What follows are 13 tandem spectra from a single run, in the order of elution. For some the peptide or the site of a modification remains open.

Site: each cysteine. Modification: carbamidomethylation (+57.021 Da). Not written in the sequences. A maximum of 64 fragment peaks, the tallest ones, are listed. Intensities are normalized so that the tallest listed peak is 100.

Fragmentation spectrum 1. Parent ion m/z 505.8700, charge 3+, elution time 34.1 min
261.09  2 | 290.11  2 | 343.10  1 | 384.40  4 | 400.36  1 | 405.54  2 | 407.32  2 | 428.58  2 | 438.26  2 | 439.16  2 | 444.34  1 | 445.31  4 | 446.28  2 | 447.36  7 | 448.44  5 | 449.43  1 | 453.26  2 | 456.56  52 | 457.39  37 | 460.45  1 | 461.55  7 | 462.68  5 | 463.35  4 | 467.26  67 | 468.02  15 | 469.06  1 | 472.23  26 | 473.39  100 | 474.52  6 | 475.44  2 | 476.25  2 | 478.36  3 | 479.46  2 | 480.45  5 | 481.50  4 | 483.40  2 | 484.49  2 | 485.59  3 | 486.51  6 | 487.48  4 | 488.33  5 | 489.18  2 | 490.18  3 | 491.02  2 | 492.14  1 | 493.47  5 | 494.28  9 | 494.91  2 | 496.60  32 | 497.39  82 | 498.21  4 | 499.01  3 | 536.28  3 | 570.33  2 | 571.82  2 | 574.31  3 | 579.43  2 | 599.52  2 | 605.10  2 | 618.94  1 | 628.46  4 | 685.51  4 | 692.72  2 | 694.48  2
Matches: {"HM[Oxidation]QM[Oxidation]SS[Phospho]QEALNK": 0.50, "HM[Oxidation]QM[Oxidation]S[Phospho]SQEALNK": 0.45}
Identified fragments for the leading candidate: {"y2": 261.09, "y4": 445.31, "y5": 574.31, "parent-H3PO4(3+)": 473.39}

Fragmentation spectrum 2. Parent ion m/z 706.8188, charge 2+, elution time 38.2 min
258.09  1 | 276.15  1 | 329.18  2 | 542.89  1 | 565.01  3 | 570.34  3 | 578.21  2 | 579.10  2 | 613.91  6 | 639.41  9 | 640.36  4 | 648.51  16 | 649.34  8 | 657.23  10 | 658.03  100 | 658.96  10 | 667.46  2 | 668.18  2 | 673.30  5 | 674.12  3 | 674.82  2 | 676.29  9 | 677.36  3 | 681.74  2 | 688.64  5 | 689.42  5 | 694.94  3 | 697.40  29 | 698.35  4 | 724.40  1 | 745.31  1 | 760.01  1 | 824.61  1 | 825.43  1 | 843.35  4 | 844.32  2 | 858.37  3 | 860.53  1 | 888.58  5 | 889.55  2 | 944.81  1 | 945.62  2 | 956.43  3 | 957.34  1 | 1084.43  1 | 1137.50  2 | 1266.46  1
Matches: {"GEAAKLS[Phospho]PSSEEK": 0.65, "GEAAKLSPS[Phospho]SEEK": 0.20, "GEAAKLSPSS[Phospho]EEK": 0.10}
Identified fragments for the leading candidate: {"y6": 676.29, "y7": 843.35, "y8": 956.43, "y11(2+)": 613.91, "b6": 570.34, "y7-H3PO4": 745.31, "y8-H3PO4": 858.37, "y11-H3PO4(2+)": 565.01, "b7-H3PO4": 639.41, "parent-H3PO4(2+)": 658.03, "parent-H2O(2+)": 697.40, "b7-H3PO4 isotope": 640.36, "y6 isotope": 677.36, "y7 isotope": 844.32, "y8 isotope": 957.34}

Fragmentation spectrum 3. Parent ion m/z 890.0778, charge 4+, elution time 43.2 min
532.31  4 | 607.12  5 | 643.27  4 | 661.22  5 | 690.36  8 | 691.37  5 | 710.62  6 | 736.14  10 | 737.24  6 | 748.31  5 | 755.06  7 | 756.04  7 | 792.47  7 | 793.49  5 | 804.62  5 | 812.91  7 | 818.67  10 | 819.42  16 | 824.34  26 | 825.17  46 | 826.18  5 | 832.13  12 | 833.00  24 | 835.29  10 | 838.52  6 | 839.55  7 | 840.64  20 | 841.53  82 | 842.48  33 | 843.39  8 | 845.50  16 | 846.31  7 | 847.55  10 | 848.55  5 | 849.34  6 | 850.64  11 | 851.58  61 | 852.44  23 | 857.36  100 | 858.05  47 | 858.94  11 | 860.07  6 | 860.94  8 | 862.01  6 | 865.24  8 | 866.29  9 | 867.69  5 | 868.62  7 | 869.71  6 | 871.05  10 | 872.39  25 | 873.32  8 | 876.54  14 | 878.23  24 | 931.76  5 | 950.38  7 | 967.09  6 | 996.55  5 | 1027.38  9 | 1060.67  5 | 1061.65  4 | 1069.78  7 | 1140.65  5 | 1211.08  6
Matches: {"EGGGDSSASSPTEEEQEQGEM[Oxidation]SACS[Phospho]DEGTAQEGK": 0.50, "EGGGDSSASSPTEEEQEQGEM[Oxidation]S[Phospho]ACSDEGTAQEGK": 0.30, "EGGGDSSASS[Phospho]PTEEEQEQGEM[Oxidation]SACSDEGTAQEGK": 0.05, "something unlisted": 0.15}
Identified fragments for the leading candidate: {"y5": 532.31, "y7": 690.36, "y8": 819.42, "b9": 748.31, "b10": 835.29, "b8-H2O": 643.27}

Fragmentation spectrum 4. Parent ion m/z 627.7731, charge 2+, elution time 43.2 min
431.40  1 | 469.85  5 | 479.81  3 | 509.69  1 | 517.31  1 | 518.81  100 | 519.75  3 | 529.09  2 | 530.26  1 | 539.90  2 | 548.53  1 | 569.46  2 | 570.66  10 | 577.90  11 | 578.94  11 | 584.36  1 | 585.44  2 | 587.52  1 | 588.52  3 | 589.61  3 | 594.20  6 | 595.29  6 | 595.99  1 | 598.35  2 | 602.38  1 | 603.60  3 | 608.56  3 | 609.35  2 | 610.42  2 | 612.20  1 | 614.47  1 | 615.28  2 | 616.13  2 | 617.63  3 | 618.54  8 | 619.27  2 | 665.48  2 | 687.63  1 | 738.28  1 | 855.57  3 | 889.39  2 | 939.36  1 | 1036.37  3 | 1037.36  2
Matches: {"FAPPAESGS[Phospho]PSK": 0.40, "FAPPAES[Phospho]GSPSK": 0.10, "FAPPAESGSPS[Phospho]K": 0.10, "something unlisted": 0.40}
Identified fragments for the leading candidate: {"y10": 1036.37, "y10(2+)": 518.81, "y10-H3PO4(2+)": 469.85, "b6-H2O": 595.29, "parent-H3PO4(2+)": 578.94, "y10 isotope": 1037.36}

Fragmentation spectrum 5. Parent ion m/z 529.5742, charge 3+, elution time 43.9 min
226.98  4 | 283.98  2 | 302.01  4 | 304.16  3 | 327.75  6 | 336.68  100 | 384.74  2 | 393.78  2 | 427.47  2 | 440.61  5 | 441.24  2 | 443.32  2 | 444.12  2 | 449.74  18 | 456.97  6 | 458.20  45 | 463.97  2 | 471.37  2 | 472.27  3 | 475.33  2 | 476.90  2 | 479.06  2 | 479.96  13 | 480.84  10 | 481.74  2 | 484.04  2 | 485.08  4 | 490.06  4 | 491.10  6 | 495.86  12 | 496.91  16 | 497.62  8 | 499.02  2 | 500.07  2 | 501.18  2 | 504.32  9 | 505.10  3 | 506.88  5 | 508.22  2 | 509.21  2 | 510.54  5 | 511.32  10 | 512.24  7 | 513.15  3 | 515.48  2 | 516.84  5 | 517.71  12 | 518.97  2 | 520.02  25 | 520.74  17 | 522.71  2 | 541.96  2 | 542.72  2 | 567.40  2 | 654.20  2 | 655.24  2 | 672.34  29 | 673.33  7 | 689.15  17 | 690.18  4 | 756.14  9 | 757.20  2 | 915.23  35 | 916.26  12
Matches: {"TPS[Phospho]PPEPEPAGTAQK": 0.35, "T[Phospho]PSPPEPEPAGTAQK": 0.25, "something unlisted": 0.40}
Identified fragments for the leading candidate: {"y5": 504.32, "y7": 672.34, "y7(2+)": 336.68, "y9(2+)": 449.74, "b6": 689.15, "b7(2+)": 393.78, "b8": 915.23, "b8(2+)": 458.20, "b9(2+)": 506.88, "parent-H3PO4(3+)": 496.91, "y7 isotope": 673.33, "b6 isotope": 690.18, "b8 isotope": 916.26}

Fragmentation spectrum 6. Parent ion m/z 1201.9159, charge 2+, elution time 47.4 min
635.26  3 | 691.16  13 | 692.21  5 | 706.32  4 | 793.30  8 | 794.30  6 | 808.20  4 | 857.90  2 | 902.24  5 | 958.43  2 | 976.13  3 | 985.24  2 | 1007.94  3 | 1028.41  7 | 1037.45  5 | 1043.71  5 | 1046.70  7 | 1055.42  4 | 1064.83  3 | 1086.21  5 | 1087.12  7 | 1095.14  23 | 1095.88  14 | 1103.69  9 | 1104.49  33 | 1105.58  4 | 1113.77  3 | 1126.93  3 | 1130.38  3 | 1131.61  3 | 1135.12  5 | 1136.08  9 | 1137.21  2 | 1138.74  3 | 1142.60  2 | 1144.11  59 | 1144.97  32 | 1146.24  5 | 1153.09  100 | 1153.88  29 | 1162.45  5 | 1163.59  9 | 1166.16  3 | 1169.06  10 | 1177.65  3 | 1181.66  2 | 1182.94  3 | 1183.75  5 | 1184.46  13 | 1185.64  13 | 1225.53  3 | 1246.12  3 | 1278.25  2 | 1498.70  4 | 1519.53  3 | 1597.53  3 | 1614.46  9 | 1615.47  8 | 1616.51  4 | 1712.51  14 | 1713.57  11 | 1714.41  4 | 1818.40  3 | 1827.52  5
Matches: {"ACSAGEDPNGS[Phospho]DSS[Phospho]DSAFQNAR": 0.40, "ACSAGEDPNGS[Phospho]DS[Phospho]SDSAFQNAR": 0.35, "ACSAGEDPNGS[Phospho]DSSDS[Phospho]AFQNAR": 0.10, "ACSAGEDPNGSDS[Phospho]S[Phospho]DSAFQNAR": 0.05}
Identified fragments for the leading candidate: {"y5": 635.26, "y6": 706.32, "y7": 793.30, "y10": 1162.45, "y15": 1712.51, "y16": 1827.52, "b7": 691.16, "b9": 902.24, "y14-H2O": 1597.53, "y15-H3PO4": 1614.46, "y20-H3PO4(2+)": 1037.45, "b11-H3PO4": 1028.41, "parent-H3PO4(2+)": 1153.09, "b7 isotope": 692.21, "y15 isotope": 1713.57}

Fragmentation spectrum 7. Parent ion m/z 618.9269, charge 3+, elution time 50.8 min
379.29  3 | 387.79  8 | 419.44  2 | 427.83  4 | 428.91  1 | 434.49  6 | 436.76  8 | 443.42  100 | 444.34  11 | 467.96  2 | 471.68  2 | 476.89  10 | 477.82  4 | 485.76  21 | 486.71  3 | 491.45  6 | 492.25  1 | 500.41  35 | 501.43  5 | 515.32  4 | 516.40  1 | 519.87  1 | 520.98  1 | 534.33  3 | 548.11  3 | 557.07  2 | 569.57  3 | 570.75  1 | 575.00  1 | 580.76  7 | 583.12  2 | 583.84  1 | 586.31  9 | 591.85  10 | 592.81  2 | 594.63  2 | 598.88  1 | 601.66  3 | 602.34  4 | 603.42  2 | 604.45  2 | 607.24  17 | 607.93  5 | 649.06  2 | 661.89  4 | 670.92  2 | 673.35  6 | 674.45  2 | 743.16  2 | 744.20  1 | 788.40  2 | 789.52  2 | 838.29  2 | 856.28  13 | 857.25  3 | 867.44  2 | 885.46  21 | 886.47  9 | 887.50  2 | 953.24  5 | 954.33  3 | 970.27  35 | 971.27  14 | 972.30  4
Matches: {"S[Phospho]HSS[Phospho]PSLNPDASPVTAK": 0.50, "SHS[Phospho]S[Phospho]PSLNPDASPVTAK": 0.25, "S[Phospho]HS[Phospho]SPSLNPDASPVTAK": 0.15}
Identified fragments for the leading candidate: {"y5": 515.32, "y6": 602.34, "y7": 673.35, "y9": 885.46, "y9(2+)": 443.42, "y10(2+)": 500.41, "b7": 856.28, "b8": 970.27, "b8(2+)": 485.76, "b9(2+)": 534.33, "b10(2+)": 591.85, "b8-NH3": 953.24, "b8-H3PO4(2+)": 436.76, "b8-H2O(2+)": 476.89, "parent-H3PO4(3+)": 586.31, "y5 isotope": 516.40, "y6 isotope": 603.42, "y7 isotope": 674.45, "b7 isotope": 857.25, "y9 isotope": 886.47, "b8-NH3 isotope": 954.33, "b8 isotope": 971.27}

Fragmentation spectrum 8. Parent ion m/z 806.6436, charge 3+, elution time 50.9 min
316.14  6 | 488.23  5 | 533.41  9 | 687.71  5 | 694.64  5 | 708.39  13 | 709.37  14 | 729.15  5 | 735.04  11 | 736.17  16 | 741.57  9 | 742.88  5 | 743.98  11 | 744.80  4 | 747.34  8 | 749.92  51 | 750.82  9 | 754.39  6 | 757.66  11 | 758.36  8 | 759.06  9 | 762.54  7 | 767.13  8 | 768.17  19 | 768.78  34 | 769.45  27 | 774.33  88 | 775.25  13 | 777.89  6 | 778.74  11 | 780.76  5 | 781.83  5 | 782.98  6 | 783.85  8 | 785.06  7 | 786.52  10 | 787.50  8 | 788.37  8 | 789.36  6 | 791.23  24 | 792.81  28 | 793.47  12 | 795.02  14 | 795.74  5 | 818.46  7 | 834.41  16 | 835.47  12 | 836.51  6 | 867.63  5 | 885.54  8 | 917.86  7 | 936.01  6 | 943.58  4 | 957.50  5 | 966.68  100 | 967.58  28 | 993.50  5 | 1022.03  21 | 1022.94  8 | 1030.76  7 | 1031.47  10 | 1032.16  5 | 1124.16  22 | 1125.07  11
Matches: {"S[Phospho]CDNAS[Phospho]AKSSDSDVSDVSAISR": 0.15, "SCDNAS[Phospho]AKSSDS[Phospho]DVSDVSAISR": 0.15, "S[Phospho]CDNASAKSSDS[Phospho]DVSDVSAISR": 0.15, "S[Phospho]CDNASAKSS[Phospho]DSDVSDVSAISR": 0.10, "something unlisted": 0.45}
Identified fragments for the leading candidate: {"y5": 533.41, "y7": 747.34, "y8": 834.41, "b6": 795.02, "b14(2+)": 792.81, "b17(2+)": 943.58, "y10-NH3": 1031.47, "b14-H3PO4(2+)": 743.98, "a6": 767.13, "parent-H3PO4(3+)": 774.33}

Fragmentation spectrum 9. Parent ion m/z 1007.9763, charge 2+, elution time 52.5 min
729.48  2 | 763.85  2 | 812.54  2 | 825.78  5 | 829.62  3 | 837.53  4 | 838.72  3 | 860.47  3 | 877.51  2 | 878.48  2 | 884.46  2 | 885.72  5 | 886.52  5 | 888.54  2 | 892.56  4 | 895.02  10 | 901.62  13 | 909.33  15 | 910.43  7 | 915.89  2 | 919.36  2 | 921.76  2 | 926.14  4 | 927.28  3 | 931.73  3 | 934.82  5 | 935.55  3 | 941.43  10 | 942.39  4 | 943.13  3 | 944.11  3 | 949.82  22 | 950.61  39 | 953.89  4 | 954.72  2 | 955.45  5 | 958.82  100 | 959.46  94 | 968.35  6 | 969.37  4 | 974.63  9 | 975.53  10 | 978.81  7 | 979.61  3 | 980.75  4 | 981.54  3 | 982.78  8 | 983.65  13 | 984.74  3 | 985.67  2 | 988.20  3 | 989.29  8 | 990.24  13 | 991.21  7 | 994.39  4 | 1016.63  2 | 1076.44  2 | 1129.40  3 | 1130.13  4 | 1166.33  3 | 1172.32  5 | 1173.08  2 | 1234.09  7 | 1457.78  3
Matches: {"DKFS[Phospho]PTQDRPESSTVLK": 0.90}
Identified fragments: {"y8": 860.47, "y9": 1016.63, "y16(2+)": 950.61, "b7": 884.46, "y16-H2O(2+)": 941.43, "y16-H3PO4(2+) or b8-H3PO4": 901.62, "parent-H3PO4(2+)": 958.82}

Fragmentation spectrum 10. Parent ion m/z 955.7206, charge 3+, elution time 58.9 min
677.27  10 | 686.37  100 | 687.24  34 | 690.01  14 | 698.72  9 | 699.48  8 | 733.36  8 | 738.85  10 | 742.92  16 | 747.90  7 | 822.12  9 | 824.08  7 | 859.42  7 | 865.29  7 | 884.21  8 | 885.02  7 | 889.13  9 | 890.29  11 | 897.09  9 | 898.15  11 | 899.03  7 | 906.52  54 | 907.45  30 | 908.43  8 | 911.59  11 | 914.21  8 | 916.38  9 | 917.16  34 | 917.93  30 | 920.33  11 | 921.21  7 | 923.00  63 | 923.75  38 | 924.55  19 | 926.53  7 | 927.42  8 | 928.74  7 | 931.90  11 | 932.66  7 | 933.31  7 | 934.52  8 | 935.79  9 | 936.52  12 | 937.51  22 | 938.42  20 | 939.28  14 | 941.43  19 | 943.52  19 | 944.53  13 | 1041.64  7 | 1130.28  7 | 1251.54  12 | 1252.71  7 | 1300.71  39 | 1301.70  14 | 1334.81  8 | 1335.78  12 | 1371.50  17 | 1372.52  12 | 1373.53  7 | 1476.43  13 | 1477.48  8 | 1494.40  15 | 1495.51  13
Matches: {"SRTLS[Phospho]QS[Phospho]SESGTLPSGPPGHTM[Oxidation]EVSC": 0.10, "S[Phospho]RTLS[Phospho]QSSESGTLPSGPPGHTM[Oxidation]EVSC": 0.10, "S[Phospho]RTLSQS[Phospho]SESGTLPSGPPGHTM[Oxidation]EVSC": 0.05, "SRT[Phospho]LS[Phospho]QSSESGTLPSGPPGHTM[Oxidation]EVSC": 0.05, "something unlisted": 0.70}
Identified fragments for the leading candidate: {"y8": 936.52, "y10": 1130.28, "y13": 1371.50, "y13(2+)": 686.37, "y14(2+)": 742.92, "y17(2+)": 865.29, "b7": 920.33, "b13": 1494.40, "b17(2+)": 917.16, "b24(2+)": 1300.71, "b13-H3PO4(2+)": 698.72, "b13-H2O(2+)": 738.85, "b16-H2O(2+)": 859.42, "b18-H3PO4(2+)": 916.38, "y16(2+) or b7-H3PO4": 822.12, "parent-H3PO4(3+)": 923.00, "b7 isotope": 921.21, "y13 isotope": 1372.52, "b13 isotope": 1495.51}

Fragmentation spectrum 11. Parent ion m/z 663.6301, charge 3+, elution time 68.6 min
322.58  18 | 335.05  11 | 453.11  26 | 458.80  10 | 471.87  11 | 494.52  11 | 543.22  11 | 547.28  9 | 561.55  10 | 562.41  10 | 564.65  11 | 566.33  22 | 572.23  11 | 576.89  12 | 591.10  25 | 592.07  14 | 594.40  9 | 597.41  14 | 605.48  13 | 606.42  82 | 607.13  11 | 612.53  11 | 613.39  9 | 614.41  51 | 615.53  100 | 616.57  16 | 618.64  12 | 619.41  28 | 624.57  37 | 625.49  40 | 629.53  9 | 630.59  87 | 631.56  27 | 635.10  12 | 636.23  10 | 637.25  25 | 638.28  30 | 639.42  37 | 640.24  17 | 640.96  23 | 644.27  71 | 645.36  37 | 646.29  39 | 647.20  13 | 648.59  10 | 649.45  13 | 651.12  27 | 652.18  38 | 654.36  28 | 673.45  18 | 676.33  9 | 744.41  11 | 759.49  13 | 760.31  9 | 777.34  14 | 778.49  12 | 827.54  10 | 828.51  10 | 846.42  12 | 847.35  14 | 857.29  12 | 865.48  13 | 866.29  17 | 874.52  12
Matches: {"NKS[Phospho]EVDLYNSDPLVCR": 0.95}
Identified fragments: {"y2": 335.05, "y4": 547.28, "y5": 644.27, "y6": 759.49, "y7": 846.42, "y9(2+)": 562.41, "y11(2+)": 676.33, "b5": 638.28, "b7": 866.29, "b9(2+)": 572.23, "b10(2+)": 615.53, "b11(2+)": 673.45, "b11-H3PO4(2+)": 624.57, "parent-H3PO4(3+)": 630.59, "y5 isotope": 645.36}

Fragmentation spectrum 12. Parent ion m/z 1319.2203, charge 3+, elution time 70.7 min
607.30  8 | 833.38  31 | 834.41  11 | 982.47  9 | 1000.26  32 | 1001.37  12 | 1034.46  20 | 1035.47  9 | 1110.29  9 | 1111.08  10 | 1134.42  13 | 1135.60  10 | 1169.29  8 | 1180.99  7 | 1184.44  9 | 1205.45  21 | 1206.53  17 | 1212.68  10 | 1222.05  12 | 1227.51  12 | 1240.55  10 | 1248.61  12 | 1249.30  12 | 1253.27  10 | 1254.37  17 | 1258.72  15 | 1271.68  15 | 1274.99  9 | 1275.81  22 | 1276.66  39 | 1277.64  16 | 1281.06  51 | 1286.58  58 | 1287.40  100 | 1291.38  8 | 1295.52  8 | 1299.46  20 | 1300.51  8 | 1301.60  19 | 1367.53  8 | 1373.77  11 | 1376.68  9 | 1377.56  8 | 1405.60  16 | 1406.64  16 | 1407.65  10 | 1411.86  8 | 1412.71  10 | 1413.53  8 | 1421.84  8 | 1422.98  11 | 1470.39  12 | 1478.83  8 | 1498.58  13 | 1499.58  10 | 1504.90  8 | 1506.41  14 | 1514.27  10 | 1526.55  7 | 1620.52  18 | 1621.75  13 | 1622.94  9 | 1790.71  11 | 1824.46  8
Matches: {"APSPEPPTEEVAAETNST[Phospho]PDDLEAQDALS[Phospho]PETTEEK": 0.45, "APSPEPPTEEVAAETNS[Phospho]TPDDLEAQDALS[Phospho]PETTEEK": 0.40, "APSPEPPTEEVAAET[Phospho]NSTPDDLEAQDALS[Phospho]PETTEEK": 0.05}
Identified fragments for the leading candidate: {"y5": 607.30, "y7": 833.38, "y8": 1000.26, "y10": 1184.44, "y11": 1299.46, "y13": 1498.58, "y18(2+)": 1034.46, "y22(2+)": 1275.81, "b11": 1134.42, "b12": 1205.45, "b14": 1405.60, "b16": 1620.52, "b28(2+)": 1478.83, "y23-H3PO4(2+)": 1291.38, "b18-H3PO4": 1790.71, "b23-H3PO4(2+)": 1180.99, "parent-H3PO4(3+)": 1286.58, "y7 isotope": 834.41, "y8 isotope": 1001.37, "b11 isotope": 1135.60, "b12 isotope": 1206.53, "y11 isotope": 1300.51, "b14 isotope": 1406.64, "y13 isotope": 1499.58}

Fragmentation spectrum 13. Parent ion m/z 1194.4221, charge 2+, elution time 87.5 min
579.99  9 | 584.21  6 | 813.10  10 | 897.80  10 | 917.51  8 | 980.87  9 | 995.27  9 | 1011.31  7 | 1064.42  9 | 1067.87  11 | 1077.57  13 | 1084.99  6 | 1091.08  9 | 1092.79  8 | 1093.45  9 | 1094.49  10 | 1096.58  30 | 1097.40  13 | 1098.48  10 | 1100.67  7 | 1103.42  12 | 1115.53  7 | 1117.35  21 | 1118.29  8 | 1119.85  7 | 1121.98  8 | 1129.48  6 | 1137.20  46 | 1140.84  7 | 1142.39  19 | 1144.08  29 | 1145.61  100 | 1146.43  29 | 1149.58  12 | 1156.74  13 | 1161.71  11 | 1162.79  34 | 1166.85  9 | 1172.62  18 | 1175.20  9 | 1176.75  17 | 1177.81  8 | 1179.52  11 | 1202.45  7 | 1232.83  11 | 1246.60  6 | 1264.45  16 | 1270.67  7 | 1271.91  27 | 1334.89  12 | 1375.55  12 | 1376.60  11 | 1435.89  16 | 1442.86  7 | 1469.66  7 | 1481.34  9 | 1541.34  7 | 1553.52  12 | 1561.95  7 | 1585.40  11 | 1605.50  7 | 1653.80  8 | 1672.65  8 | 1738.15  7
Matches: {"FVEWLQNAEEES[Phospho]ES[Phospho]EGEES": 0.85, "something unlisted": 0.15}
Identified fragments: {"y9": 1142.39, "y13": 1585.40, "b7": 917.51, "b9": 1117.35, "b10": 1246.60, "b11": 1375.55, "y8-H2O": 995.27, "b13-H2O": 1653.80, "parent-H3PO4(2+)": 1145.61, "b9 isotope": 1118.29, "b11 isotope": 1376.60}

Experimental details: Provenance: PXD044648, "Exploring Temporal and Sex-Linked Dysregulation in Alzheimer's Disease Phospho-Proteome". Origin (species): Mus musculus. Hippocampus lysed in 2% SDS with protease/phosphatase inhibitors, FASP digestion with LysC/trypsin, C18 desalting, TiO2 phosphopeptide enrichment; 300 ng injected, randomized; NanoAcquity UPLC with Orbitrap Elite LC-MS/MS. Sample details: material: hippocampus; time: 9 months of age; extract: TiO2-enriched phosphopeptides. Peptides were generated by digestion with trypsin. Recorded with CID fragmentation (instrument: LTQ Orbitrap Elite). MS2 resolution: low (0.5 m/z tolerance).